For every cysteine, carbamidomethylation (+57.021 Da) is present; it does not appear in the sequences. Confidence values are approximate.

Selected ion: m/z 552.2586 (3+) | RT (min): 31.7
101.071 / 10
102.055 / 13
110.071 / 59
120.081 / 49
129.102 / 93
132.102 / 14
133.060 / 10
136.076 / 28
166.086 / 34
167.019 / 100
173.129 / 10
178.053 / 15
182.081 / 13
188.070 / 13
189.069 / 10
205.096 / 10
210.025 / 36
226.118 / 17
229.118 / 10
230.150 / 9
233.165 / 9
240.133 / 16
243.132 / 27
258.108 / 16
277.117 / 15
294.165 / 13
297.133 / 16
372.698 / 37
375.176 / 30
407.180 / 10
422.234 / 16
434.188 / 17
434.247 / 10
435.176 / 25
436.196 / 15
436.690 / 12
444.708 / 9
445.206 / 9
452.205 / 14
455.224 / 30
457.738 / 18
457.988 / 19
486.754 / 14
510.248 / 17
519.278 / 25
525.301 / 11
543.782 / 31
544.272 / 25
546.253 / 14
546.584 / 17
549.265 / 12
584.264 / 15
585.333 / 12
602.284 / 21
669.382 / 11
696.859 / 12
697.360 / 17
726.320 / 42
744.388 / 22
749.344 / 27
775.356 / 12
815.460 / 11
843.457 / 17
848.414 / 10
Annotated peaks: y1+ (166.09), y6+ (749.34), y6++ (375.18), y10++ (602.28), b3+ (452.21), y2-H2O+ (277.12), b2-H2O+ (297.13), b3-H2O+ (434.19), b3-NH3+ (435.18), b6-NH3+ (775.36), b7-H2O++ (444.71), b7-NH3++ (445.21), a1+ (101.07), prec-H2O+++ (546.25), prec-NH3+++ (546.58), internal-PDKN (455.22), internal-PDNKE (584.26), Imm-E (102.06), Imm-H (110.07), Imm-F (120.08)
Best candidate: QWHPDKNPDNKEF
Posterior probability: 0.90
PTMs: none
Calculated monoisotopic mass: 1653.7536 Da
Intensity explained: 33%
Observed mass: 1653.754 Da
Order not fixed by the main ion series: Q1-H3, P4-N7, P8-E12

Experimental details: Species: Homo sapiens. Sample details: material: prefrontal cortex, sarkosyl-insoluble filament extract; clinical group: FTLD-TDP type C; extract: sarkosyl-insoluble, chymotrypsin digest; fraction: 1. Digest: chymotrypsin. Instrument: Q Exactive Plus, HCD.